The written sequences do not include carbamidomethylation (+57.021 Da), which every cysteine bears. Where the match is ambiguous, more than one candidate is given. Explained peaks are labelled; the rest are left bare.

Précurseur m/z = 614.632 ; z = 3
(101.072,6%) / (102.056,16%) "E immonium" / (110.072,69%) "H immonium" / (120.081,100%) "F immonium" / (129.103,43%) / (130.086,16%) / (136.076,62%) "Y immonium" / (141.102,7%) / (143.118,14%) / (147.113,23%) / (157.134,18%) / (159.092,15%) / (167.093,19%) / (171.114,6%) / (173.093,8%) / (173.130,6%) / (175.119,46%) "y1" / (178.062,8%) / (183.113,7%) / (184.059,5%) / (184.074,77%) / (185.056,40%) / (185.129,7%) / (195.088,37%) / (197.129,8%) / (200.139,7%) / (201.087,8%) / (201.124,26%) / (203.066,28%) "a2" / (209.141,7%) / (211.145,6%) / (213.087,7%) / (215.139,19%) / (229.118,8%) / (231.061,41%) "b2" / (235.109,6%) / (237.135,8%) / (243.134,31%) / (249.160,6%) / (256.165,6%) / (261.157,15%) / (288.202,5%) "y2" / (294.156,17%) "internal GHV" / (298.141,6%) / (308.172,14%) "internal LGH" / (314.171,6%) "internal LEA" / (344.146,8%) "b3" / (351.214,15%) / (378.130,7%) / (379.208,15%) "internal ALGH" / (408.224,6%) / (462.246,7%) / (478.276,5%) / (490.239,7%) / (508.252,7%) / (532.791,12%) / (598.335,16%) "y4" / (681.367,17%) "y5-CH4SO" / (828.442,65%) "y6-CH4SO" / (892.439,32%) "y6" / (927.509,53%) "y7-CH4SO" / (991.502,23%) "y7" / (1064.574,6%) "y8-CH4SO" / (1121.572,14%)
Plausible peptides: {"DDLEALGHVFM(ox)YFLR": "99%"}
Intensity explained: 51% | Organism: Neurospora crassa | Stretches of unproven order: E4-H8, F10-M11, Y12-F13

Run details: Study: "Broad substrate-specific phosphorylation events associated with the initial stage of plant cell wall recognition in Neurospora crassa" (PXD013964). The sample is from Neurospora crassa. The peptides come from proteins digested with trypsin. Measured on Q Exactive.